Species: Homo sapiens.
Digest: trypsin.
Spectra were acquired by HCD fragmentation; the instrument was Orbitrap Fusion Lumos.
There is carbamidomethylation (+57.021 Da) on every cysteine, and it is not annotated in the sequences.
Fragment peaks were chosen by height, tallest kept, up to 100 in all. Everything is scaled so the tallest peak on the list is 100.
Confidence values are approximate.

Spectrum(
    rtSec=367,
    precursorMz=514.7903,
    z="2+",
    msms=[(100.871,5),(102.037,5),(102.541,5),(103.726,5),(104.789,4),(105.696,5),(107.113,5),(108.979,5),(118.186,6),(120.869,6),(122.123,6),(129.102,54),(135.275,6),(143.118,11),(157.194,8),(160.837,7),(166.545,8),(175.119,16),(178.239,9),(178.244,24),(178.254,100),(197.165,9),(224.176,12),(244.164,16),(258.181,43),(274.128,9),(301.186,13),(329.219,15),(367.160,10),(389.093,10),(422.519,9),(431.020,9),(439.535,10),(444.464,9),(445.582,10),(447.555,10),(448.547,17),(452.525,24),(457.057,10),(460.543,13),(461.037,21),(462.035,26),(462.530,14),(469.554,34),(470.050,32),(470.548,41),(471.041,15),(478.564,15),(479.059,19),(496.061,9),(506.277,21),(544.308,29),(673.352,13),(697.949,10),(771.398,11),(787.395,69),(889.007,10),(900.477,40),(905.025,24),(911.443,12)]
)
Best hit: unknown
Precursor neutral mass: 1027.566 Da